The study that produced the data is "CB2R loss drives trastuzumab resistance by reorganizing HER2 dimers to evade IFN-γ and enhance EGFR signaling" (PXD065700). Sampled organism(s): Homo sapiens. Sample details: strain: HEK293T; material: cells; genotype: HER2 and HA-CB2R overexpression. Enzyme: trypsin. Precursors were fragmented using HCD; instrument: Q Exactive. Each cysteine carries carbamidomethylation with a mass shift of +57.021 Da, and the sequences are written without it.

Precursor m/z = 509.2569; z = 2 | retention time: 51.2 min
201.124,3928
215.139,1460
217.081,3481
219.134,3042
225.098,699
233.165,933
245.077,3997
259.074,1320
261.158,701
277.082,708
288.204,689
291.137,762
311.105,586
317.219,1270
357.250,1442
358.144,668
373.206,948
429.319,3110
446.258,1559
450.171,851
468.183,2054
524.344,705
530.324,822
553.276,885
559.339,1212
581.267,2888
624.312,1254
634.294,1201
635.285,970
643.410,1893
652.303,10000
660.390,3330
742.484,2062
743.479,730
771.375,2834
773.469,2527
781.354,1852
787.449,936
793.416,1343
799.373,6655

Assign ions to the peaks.
- b(6), 652.303
- b(7), 799.373
- y(2)-H2O, 201.124
- y(2), 219.134
- b(5), 581.267
- a(7), 771.375
- b(4), 468.183
- b(7)-H2O, 781.354
- a(6), 624.312
- b(6)-H2O, 634.294
- int FL-CO, 233.165
- a(5), 553.276
- b(4)-H2O, 450.171
- b(5) 2+, 291.137
- int FL, 261.158
- b(2), 225.098

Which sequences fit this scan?
HSQDLAFLS
Match confidence: 0.99

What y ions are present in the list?
y2.

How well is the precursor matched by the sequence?
+6.4 ppm, based on a calculated m/z of 509.2536.